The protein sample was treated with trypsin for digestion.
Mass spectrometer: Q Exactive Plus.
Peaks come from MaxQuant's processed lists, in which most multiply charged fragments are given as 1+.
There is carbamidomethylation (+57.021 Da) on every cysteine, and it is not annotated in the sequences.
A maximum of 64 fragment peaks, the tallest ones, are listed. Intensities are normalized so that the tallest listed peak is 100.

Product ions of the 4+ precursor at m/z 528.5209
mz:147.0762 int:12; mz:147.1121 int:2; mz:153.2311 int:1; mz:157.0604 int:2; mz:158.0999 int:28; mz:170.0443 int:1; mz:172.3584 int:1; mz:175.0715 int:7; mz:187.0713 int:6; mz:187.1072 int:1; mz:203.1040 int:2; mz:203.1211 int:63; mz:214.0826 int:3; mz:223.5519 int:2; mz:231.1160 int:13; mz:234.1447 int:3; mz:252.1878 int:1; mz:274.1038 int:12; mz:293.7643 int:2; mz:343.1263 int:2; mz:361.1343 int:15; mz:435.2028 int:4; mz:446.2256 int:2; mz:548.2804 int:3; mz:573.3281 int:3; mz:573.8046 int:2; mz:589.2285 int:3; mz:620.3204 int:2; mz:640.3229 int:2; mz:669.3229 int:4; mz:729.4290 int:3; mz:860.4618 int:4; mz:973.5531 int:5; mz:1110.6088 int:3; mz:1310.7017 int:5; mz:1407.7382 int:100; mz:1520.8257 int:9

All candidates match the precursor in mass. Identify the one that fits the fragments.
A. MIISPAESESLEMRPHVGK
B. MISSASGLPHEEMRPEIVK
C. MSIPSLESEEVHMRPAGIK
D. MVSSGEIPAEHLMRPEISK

Option D: MVSSGEIPAEHLMRPEISK. Compare the matched b and y ions: 1 for A, 1 for B, 1 for C and 12 for D.

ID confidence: 0.99
Peak annotations: {"int SS-CO": 147.0762, "y1": 147.1121, "int SS-H2O": 157.0604, "int SS": 175.0715, "int GE": 187.0713, "int VS": 187.1072, "a2": 203.1211, "b2": 231.1160, "y2": 234.1447, "int SGE": 274.1038, "int SSGE": 361.1343, "int PAEHL": 548.2804, "y5": 573.3281, "y10++": 620.3204, "y6": 729.4290, "y7": 860.4618, "y8": 973.5531, "y9": 1110.6088, "y11": 1310.7017, "y12": 1407.7382, "y13": 1520.8257}